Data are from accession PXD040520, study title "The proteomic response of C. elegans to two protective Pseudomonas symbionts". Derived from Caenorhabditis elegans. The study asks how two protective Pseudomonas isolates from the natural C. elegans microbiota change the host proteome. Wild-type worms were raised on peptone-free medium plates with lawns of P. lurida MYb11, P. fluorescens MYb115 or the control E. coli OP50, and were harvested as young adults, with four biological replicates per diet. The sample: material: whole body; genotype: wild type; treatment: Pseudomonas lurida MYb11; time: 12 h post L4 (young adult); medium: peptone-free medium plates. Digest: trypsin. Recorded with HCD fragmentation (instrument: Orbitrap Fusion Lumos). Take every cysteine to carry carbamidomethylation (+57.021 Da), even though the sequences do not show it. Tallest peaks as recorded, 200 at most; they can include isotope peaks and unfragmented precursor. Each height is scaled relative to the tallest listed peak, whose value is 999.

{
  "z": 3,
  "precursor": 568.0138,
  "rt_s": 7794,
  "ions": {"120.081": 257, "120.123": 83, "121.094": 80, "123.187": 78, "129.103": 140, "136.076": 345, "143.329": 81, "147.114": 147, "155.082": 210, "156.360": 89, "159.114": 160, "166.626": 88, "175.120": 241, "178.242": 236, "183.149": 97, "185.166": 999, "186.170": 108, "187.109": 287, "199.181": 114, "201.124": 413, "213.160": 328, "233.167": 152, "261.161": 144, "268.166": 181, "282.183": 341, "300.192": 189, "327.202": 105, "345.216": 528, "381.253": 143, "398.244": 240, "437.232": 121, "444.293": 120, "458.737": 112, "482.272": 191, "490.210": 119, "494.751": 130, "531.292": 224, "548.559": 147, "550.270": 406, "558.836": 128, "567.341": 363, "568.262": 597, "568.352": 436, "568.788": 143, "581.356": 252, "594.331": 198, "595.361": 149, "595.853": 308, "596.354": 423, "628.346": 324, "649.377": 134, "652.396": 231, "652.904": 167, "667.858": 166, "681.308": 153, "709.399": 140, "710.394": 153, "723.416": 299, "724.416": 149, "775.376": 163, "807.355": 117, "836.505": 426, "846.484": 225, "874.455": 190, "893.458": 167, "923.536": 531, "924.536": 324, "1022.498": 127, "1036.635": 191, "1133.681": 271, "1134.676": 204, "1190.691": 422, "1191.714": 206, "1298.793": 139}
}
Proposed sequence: VLSVLGPLSIQIHPTK
Est. probability: 99%
PTMs: none | Calculated monoisotopic mass: 1701.0189 Da | Error: +0.4 ppm | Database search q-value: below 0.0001 | From protein: Probable mannose-6-phosphate isomerase (ZK632.4, P34650) | Measured neutral mass: 1701.020 Da | Residues the ladder does not order: V1-L2, P14-T15
Identified fragments: y1-H2O+ (129.103), y1+ (147.114), int. GP (155.082), int. SV-CO (159.114), a2+ (185.166), a2+ iso1 (186.170), int. SV (187.109), int. LS (201.124), b2+ (213.160), int. LGP (268.166), b3-H2O+ (282.183), b3+ (300.192), y3-H2O+ (327.202), y3+ (345.216), b4-H2O+ (381.253), y4+ (482.272), y10-NH3++ (558.836), y5+ (595.361), y11++ (595.853), y11++ iso1 (596.354), y12++ (652.396), y12++ iso1 (652.904), y6+ (723.416), y6+ iso1 (724.416), y7+ (836.505), y8+ (923.536), y8+ iso1 (924.536), y9+ (1036.635), y10+ (1133.681), y10+ iso1 (1134.676), y11+ (1190.691)